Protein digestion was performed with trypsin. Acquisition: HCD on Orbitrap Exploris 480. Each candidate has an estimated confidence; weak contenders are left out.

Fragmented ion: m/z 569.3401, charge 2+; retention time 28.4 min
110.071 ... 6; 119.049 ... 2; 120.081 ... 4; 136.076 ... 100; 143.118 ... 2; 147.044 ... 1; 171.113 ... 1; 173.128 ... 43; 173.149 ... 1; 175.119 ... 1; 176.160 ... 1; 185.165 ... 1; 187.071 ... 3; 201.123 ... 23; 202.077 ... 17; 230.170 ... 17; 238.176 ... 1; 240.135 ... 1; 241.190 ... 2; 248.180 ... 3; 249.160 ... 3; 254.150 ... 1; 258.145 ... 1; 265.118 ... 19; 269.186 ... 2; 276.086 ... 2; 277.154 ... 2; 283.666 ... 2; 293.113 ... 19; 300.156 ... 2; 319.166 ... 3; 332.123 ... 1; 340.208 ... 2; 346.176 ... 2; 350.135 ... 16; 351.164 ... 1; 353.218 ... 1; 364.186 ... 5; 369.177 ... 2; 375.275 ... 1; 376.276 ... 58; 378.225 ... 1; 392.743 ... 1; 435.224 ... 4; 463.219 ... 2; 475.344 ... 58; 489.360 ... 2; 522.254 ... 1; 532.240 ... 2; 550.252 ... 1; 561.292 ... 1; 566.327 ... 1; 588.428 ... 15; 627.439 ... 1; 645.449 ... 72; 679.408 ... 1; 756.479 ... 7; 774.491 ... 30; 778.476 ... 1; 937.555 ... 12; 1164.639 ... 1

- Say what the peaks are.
  376.276 y1 +K(tmt), 475.344 y2 +V, 588.428 y3 +L, 645.449 y4 +G, 774.491 y5 +E, 937.555 y6 +Y, 201.123 b2 +SL, 364.186 b3 +Y, 550.252 b5 +EG, 627.439 y4-H2O, 756.479 y5-H2O, 346.176 b3-H2O, 532.240 b5-H2O, 173.128 a2, 522.254 a5, 143.118 int(GL-CO), 171.113 int(GL), 187.071 int(EG), 249.160 int(LY-CO), 265.118 int(YE-CO), 277.154 int(LY), 293.113 int(YE), 300.156 int(EGL), 332.123 int(YEG-H2O), 350.135 int(YEG), 463.219 int(LYEG), 136.076 imm(Y), 230.170 whole tag

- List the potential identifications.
  SLYEGLVK(tmt)
Probability correct: 0.99

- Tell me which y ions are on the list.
  y1, y2, y3, y4, y5 and y6.